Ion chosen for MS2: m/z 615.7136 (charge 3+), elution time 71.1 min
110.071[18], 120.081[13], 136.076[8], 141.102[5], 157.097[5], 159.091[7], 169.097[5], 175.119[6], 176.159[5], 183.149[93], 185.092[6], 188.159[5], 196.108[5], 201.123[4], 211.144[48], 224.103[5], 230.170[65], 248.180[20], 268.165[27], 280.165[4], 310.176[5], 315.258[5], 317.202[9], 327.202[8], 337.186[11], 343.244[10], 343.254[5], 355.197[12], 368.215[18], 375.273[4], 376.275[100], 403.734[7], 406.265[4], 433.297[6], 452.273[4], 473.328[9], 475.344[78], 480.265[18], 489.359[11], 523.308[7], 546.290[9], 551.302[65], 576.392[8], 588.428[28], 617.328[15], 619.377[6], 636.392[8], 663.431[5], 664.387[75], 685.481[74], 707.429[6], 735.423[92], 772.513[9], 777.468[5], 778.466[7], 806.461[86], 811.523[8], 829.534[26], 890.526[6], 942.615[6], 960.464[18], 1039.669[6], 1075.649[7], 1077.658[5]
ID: [TMT6plex]-SYAIAAPLGSPLVK[TMT6plex]
Estimated confidence: 99%
Runners-up: n/a
Calculated monoisotopic mass: 1844.1177 Da; Error: +0.7 ppm; Matched intensity: 80%; Backbone bonds with an ion: 13 of 13; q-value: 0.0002; Source protein: Glutamate receptor (PLCH2, I3KNB1); Protein's organism: Oreochromis niloticus; Order not shown by the fragments: none
Assignments:
376.275: y1
183.149: PL-CO internal
735.423: b5
806.461: b6
475.344: y2
664.387: b4
685.481: y4
230.170: tag ion
551.302: b3
211.144: PL internal
588.428: y3
268.165: PLG internal
829.534: y6
480.265: b2
355.197: PLGS internal
343.244: y4(2+)
317.202: b1
772.513: y5
636.392: a4
327.202: AIAA internal
136.076: Imm-Y
811.523: y6-H2O
523.308: a3
778.466: a6
942.615: y7
1039.669: y8
707.429: a5
185.092: SP internal
169.097: AP internal
157.097: SP-CO internal
141.102: AP-CO internal
452.273: a2
406.265: y6-H2O(2+)

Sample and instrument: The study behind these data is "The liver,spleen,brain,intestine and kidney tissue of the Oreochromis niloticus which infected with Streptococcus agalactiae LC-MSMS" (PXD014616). Sample species: Oreochromis niloticus niloticus. Nile tilapia were infected with a virulent Streptococcus agalactiae strain (HN016) or its attenuated passage-derived strain (YM001), alongside uninfected controls, to study how the pathogen causes acute meningitis. Host tissues were analysed by TMT-labelled quantitative proteomics with high-pH peptide fractionation. The proteins were cleaved with trypsin. Acquired on Q Exactive with HCD.